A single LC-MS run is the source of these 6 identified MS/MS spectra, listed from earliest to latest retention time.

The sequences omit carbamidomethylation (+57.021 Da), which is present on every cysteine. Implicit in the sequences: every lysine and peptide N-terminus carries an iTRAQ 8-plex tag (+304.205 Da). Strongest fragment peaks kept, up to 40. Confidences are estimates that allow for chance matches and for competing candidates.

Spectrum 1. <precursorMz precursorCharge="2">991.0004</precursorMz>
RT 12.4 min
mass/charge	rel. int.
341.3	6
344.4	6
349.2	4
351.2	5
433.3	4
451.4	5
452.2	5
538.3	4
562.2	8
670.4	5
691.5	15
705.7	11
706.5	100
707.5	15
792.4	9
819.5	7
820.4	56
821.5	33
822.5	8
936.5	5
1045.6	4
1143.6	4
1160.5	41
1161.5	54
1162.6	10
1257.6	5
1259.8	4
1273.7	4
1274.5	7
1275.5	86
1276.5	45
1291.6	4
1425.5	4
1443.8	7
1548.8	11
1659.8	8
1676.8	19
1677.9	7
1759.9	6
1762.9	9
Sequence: QEEEPQDDPASK 99%
Formula: C69[13C]14H133N21[15N]2O32
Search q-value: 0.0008
Order taken from the database: P5-Q6, P9-A10
Fragment ions: y1 (451.4), y2 (538.3), y4 (706.5), y6 (936.5), y8 (1161.5), y11 (1548.8), b2 (562.2), b3 (691.5), b4 (820.4), b6 (1045.6), b7 (1160.5), b8 (1275.5), b10 (1443.8), y9-NH3 (1273.7), b8-H2O (1257.6), b10-H2O (1425.5), a4 (792.4), y4 isotope (707.5), y8 isotope (1162.6), b8 isotope (1276.5)

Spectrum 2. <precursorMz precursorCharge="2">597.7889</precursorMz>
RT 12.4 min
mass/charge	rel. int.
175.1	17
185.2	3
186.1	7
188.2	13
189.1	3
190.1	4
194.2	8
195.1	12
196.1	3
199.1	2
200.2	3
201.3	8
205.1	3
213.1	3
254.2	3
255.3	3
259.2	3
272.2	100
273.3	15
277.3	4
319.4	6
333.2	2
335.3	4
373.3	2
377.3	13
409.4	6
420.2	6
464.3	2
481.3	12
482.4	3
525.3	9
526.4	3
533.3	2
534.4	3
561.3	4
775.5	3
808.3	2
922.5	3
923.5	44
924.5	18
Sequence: DICDDPR 98%
Formula: C41[13C]7H79N14[15N]O18S
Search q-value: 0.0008
From protein: Calpain-5 (Capn5, Q8R4C0)
Residues: 56-62
Order taken from the database: C3-D4
Fragment ions: y1 (175.1), y2 (272.2), y6 (775.5), b1 (420.2), b2 (533.3), b4 (808.3), b5 (923.5), y2-H2O (254.2), y2-NH3 (255.3), b5 isotope (924.5)

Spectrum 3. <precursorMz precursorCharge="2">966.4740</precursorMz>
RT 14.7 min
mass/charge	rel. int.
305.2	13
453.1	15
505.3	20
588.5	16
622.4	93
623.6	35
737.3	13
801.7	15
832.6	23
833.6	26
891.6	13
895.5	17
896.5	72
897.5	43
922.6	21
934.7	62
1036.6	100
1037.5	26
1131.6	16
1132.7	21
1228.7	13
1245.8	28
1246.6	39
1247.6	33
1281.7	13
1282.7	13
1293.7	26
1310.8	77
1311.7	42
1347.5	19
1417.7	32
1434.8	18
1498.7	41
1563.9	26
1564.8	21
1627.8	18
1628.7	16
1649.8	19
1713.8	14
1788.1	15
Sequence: EAM[Oxidation]EDGEIDGNK 90%
Formula: C65[13C]14H130N20[15N]2O31S
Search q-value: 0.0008
Order taken from the database: M3-D5, G6-I8, G10-K12
Fragment ions: y3 (622.4), y4 (737.3), y7 (1036.6), y11 (1498.7), b2 (505.3), b5 (896.5), b9 (1310.8), y5-H2O (832.6), y5-NH3 (833.6), y3 isotope (623.6), b5 isotope (897.5), y7 isotope (1037.5), b9 isotope (1311.7)

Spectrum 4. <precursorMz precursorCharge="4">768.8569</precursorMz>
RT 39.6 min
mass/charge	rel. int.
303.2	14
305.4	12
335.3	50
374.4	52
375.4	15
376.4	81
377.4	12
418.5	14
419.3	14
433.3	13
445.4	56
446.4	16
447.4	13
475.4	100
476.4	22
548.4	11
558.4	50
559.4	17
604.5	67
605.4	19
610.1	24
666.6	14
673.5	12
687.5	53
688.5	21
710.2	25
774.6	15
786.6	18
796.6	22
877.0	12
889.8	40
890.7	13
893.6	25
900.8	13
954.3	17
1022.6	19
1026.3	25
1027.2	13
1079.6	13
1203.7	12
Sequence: AVECEEGSEDDESLREM[Oxidation]VELAAQR 99%
Formula: C116[13C]7H202N35[15N]O51S2
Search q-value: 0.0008
From protein: Cleavage and polyadenylation specific factor 3 (Cpsf3, A0A8I5ZTR8)
Residues: 652-675
Order taken from the database: C4-E5, R15-M17, Q23-R24
Fragment ions: y2 (303.2), y3 (374.4), y4 (445.4), y5 (558.4), y6 (687.5), y7 (786.6), y10(2+) (610.1), y11(2+) (666.6), y12(2+) (710.2), y13(2+) (774.6), y15(2+) (889.8), y16(2+) (954.3), y18(2+) (1026.3), b1 (376.4), b2 (475.4), b3 (604.5), b5 (893.6), b6 (1022.6), b7 (1079.6), y3 isotope (375.4), b1 isotope (377.4), y4 isotope (446.4), b2 isotope (476.4), y5 isotope (559.4), b3 isotope (605.4), y6 isotope (688.5)

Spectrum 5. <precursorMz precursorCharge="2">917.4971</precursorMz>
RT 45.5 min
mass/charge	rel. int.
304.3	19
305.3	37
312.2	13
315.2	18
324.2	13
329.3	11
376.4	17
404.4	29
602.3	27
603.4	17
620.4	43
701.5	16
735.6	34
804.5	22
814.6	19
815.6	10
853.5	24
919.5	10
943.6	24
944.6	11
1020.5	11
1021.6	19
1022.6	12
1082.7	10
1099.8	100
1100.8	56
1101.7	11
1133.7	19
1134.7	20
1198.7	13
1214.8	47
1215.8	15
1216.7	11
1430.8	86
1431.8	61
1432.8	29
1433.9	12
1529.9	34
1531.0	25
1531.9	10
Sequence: VTDDGVELVAENLR 99%
Formula: C71[13C]7H132N21[15N]O28
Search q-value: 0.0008
From protein: F-box/LRR-repeat protein 16 (Fbxl16, Q5MJ12)
Residues: 333-346
Order taken from the database: T2-D3, G5-V6, V9-R14
Fragment ions: y6 (701.5), y7 (814.6), y8 (943.6), y10 (1099.8), y11 (1214.8), y13 (1430.8), b1 (404.4), b3 (620.4), b4 (735.6), b7 (1020.5), b8 (1133.7), y10-NH3 (1082.7), b12-NH3 (1529.9), a1 (376.4), y5 or b3-H2O (602.3), y7 isotope (815.6), y8 isotope (944.6), y10 isotope (1100.8), y11 isotope (1215.8), y13 isotope (1431.8), b12-NH3 isotope (1531.0)

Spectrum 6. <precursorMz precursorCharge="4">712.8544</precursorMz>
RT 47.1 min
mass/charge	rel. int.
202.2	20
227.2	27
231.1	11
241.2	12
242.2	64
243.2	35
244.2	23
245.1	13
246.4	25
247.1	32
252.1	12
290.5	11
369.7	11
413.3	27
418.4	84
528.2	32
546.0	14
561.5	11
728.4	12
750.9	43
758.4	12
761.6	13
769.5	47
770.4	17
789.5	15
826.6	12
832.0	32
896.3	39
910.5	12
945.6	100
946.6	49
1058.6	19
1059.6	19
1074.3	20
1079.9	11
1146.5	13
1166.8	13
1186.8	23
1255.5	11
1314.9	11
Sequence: LPEADDIQYPSM[Oxidation]LLLTADHDDR 90%
Formula: C116[13C]7H194N31[15N]O43S
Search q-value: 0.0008
From protein: Prolyl endopeptidase (Prep, O70196)
Residues: 622-643
Order taken from the database: P2-D6, Y9-L13, L14-T16, A17-R22
Fragment ions: y6 (728.4), y9(2+) (528.2), y14(2+) (832.0), y15(2+) (896.3), b1 (418.4), b6 (945.6), b7 (1058.6), b8 (1186.8), b6 isotope (946.6)

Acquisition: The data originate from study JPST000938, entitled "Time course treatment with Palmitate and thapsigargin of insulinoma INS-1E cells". Sample: Rattus rattus. Sample conditions: material: INS-1E insulinoma cells; strain: INS-1E. Enzyme used for proteolysis: trypsin. Peptides were fragmented with CID and the spectra were recorded on LTQ Orbitrap Velos. Expect fragment mass errors of up to 0.5 m/z.